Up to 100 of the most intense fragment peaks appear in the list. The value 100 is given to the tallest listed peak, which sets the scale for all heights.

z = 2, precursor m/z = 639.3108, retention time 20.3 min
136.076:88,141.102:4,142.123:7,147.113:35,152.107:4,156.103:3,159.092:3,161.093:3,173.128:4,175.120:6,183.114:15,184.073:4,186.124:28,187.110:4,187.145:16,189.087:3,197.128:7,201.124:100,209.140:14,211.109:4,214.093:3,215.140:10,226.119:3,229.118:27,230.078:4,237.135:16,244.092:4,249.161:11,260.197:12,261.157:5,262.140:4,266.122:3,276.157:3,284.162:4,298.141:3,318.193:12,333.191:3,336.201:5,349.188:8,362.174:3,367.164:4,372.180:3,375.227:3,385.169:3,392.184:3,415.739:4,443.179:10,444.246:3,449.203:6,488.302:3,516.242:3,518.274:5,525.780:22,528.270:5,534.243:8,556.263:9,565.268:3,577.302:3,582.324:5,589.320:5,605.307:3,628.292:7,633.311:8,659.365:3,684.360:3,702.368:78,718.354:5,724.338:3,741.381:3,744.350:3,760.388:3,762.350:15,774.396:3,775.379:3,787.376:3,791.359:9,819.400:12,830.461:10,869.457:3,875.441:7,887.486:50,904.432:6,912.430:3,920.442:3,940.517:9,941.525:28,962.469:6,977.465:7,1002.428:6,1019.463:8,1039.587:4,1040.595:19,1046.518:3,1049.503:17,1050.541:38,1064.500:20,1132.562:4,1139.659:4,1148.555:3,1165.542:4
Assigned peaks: 147.113 -> y1+, 276.157 -> y2+, 534.243 -> y4+, 633.311 -> y5+, 762.350 -> y6+, 875.441 -> y7+, 962.469 -> y8+, 1049.503 -> y9+, 1148.555 -> y10+, 229.118 -> b2+, 744.350 -> y6-H2O+, 516.242 -> y9-H2O++, 211.109 -> b2-H2O+, 298.141 -> b3-H2O+, 385.169 -> b4-H2O+, 201.124 -> a2+
Best match: EVSSLEVEEEK
Assignment confidence: 99%
Modifications: none; Mass error: +2.8 ppm; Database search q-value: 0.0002; Measured neutral mass: 1276.607 Da
Probable second peptide in the scan: DLYGKPSEELK (2+), giving 260.197 -> y2+, 392.184 -> b3+, 449.203 -> b4+, 577.302 -> b5+, 702.368 -> y6+, 830.461 -> y7+, 887.486 -> y8+, 1132.562 -> b10+

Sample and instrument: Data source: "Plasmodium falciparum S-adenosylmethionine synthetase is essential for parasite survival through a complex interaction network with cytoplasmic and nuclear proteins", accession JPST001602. Recorded for this sample: organism: Plasmodium falciparum; strain: NF54; extract: streptavidin pull-down of biotinylated proteins; method: nanoLC-MS/MS Orbitrap Exploris 480 DDA positive mode. Protein digestion was performed with trypsin. How were the ions fragmented? By HCD.